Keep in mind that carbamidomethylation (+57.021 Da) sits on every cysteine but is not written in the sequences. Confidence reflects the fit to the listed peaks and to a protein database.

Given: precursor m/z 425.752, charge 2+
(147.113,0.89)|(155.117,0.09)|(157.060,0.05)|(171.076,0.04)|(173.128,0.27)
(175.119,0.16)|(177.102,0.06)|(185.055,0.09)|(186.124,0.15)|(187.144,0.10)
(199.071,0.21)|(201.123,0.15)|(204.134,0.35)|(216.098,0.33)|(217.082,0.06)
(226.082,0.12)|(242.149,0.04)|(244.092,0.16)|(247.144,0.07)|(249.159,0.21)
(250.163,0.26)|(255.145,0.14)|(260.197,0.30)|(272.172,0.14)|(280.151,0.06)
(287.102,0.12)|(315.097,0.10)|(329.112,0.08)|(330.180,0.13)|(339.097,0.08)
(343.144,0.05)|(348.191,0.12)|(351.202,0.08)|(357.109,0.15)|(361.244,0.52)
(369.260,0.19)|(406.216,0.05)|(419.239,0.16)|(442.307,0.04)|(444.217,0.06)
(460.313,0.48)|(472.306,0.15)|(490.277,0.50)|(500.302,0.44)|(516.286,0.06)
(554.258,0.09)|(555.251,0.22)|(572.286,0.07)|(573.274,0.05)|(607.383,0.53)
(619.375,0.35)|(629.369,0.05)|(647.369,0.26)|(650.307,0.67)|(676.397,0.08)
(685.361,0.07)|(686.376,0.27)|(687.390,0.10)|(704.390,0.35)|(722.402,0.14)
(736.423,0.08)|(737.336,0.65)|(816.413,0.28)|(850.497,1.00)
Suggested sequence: RLVMFGK (prob. 80%)
Observed mass: 849.489 Da
Matched peaks: 147.113 (y1), 186.124 (y2-18), 204.134 (y2), 351.202 (y3), 369.260 (b3), 472.306 (a4), 500.302 (b4), 619.375 (a5), 647.369 (b5), 676.397 (a6), 686.376 (b6-18), 704.390 (b6), 850.497 (prec)

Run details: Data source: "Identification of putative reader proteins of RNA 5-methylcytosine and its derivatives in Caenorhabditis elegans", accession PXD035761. The sample was sourced from Caenorhabditis elegans. Sample conditions: material: whole worm lysate, RNA bait pulldown; time: gravid adult; medium: NGM plates with E. coli HB101. Enzymatic digestion was performed using trypsin. Instrument | Q Exactive. The software merged each recognised isotope cluster into one peak at charge 1.